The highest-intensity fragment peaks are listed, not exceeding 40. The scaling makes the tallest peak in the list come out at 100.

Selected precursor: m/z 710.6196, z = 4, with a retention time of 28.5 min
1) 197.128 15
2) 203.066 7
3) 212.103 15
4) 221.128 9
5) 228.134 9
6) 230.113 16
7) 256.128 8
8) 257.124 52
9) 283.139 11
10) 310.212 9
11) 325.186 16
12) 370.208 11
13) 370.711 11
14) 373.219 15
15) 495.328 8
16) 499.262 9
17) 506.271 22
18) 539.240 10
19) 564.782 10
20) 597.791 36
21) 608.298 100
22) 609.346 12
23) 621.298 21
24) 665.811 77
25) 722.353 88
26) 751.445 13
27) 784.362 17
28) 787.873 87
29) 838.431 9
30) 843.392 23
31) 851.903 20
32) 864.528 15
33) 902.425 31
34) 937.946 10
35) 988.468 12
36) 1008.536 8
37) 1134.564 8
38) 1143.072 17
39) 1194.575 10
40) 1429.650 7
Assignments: y3 +PTR at 373.219; y6 2+ +NPR at 370.711; y8 2+ +QE at 499.262; y9 2+ +M at 564.782; y10 2+ +S at 608.298; y11 2+ +D at 665.811; y12 2+ +L at 722.353; y13 2+ +M at 787.873; y14 2+ +Q at 851.903; y15 2+ +T at 902.425; y16 2+ +A at 937.946; y17 2+ +T at 988.468; y20 2+ +PVI at 1143.072; b3 +ANA at 257.124; b4 +L at 370.208; b8 at 751.445; b9 +I at 864.528; y5-NH3 at 609.346; y14-NH3 2+ at 843.392; y20-NH3 2+ at 1134.564; internal PV at 197.128; internal DS at 203.066; internal NP at 212.103; internal TQ at 230.113; internal PVI at 310.212
Candidate sequences:
* ANALGKPVITATQMLDSMQENPRPTR (confident)
Chemical formula: C119H203N37O39S2; Theoretical neutral mass: 2838.4480 Da; Precursor mass error: +0.4 ppm; Share of listed intensity explained: 77%; Bond coverage: 16 of 25; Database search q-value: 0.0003; Measured neutral mass: 2838.449 Da

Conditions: Proteolysis was carried out with trypsin. Instrument and fragmentation method: Q Exactive, HCD.